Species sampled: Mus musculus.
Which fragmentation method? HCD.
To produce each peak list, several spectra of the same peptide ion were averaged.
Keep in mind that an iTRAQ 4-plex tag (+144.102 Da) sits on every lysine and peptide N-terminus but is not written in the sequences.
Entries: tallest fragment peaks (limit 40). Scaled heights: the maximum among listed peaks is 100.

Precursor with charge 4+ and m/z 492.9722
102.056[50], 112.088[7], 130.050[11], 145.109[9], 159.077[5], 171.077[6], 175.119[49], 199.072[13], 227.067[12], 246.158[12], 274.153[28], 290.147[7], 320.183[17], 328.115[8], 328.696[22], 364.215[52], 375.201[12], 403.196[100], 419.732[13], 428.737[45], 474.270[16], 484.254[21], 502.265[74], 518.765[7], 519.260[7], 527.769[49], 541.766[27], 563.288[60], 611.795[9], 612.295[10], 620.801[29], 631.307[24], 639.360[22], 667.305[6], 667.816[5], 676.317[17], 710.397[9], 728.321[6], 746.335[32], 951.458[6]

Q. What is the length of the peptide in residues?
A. A total of 15 residues.

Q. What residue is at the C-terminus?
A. R = arginine.

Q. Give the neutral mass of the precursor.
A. 1967.860 Da, the result of (m/z minus 1.00728) times 4.

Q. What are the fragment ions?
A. [(175.119, "y1"), (290.147, "y2"), (328.696, "y5(2+)"), (364.215, "y6(2+)"), (428.737, "y7(2+)"), (274.153, "b1"), (403.196, "b2"), (502.265, "b3"), (631.307, "b4"), (746.335, "b5"), (639.360, "y5-NH3"), (320.183, "y5-NH3(2+)"), (710.397, "y6-NH3"), (419.732, "y7-H2O(2+)"), (527.769, "y9-H3PO4(2+)"), (563.288, "y10-H3PO4(2+)"), (620.801, "y11-H3PO4(2+)"), (484.254, "b3-H2O"), (728.321, "b5-H2O"), (246.158, "a1"), (375.201, "a2"), (474.270, "a3"), (102.056, "E immonium"), (112.088, "R-NH3 immonium"), (145.109, "cleaved tag")]

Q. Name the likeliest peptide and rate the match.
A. EEVEDAS(ph)EEAPLRDR
Assignment confidence: 99%

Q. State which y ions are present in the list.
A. y1, y2, y5, y6 and y7.